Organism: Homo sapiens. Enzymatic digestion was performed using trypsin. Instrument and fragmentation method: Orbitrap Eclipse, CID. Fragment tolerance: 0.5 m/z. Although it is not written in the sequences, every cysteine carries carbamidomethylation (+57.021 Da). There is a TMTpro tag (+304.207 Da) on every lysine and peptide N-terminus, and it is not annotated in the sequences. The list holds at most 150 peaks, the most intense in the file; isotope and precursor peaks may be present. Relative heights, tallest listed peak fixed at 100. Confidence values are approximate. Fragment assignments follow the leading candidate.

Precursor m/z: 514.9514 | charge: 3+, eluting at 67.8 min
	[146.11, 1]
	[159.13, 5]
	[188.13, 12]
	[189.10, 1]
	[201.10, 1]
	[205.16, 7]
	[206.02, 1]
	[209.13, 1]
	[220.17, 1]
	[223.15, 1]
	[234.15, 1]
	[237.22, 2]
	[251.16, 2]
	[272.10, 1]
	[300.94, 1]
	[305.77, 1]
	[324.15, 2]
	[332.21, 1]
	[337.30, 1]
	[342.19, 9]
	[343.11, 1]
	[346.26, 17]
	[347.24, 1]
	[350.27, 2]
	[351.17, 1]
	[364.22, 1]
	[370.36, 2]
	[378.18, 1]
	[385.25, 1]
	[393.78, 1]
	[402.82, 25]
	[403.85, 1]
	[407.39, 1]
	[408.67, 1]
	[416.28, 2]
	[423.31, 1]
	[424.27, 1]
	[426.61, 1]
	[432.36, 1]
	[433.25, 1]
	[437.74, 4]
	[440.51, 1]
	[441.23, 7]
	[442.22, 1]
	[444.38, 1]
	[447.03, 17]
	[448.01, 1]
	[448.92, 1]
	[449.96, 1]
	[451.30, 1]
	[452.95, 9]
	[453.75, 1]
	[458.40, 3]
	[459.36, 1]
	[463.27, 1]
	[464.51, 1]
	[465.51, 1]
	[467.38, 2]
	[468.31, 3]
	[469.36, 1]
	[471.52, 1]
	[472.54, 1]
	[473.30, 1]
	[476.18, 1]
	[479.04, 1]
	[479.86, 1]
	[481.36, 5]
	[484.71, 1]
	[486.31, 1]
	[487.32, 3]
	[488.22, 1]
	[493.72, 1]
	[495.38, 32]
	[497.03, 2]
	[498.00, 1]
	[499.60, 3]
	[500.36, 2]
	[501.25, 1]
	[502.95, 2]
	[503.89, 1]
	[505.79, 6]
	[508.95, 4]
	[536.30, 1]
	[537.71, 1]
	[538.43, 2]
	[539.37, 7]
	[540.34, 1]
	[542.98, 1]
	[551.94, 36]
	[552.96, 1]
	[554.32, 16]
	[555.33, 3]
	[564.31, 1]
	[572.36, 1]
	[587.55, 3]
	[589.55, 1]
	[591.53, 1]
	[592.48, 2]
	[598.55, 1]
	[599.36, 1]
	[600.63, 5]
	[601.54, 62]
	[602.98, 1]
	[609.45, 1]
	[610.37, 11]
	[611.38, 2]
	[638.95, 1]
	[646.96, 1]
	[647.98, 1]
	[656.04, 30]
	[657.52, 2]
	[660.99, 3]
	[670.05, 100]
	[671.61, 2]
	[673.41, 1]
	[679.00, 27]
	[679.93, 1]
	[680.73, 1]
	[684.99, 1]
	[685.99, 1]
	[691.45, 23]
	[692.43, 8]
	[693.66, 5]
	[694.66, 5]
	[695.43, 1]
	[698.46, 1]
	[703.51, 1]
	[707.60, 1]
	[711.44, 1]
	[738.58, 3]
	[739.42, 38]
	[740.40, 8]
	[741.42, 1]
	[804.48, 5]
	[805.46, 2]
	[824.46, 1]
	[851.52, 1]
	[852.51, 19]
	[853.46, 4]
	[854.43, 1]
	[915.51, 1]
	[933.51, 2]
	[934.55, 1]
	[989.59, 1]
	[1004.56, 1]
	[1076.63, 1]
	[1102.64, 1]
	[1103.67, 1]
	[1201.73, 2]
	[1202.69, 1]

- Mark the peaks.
  670.05 (b9 2+), 601.54 (b8 2+), 739.42 (b4), 551.94 (b7 2+), 495.38 (b6 2+), 402.82 (y6 2+), 691.45 (y5), 852.51 (b5), 447.03 (b9 3+), 346.26 (y5 2+), 554.32 (y4), 188.13 (y1-NH3), 610.37 (b3), 342.19 (y2), 692.43 (y5 iso1), 740.40 (b4 iso1), 441.23 (y3), 539.37 (b2), 205.16 (y1), 804.48 (y6), 159.13 (immonium W), 853.46 (b5 iso1), 458.40 (y7-H2O 2+), 555.33 (y4 iso1), 468.31 (b1), 660.99 (b9-H2O 2+), 502.95 (y8 2+), 467.38 (y7 2+), 1201.73 (b8), 805.46 (y6 iso1), 611.38 (b3 iso1), 540.34 (b2 iso1), 442.22 (y3 iso1), 1202.69 (b8 iso1), 469.36 (b1 iso1)

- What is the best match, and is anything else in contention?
  * YAAELHLVHW, probability 99%

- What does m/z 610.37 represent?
  m/z 610.37 is identified as b3, representing the first 3 residues (YAA), charge 1+.

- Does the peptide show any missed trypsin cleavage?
  No.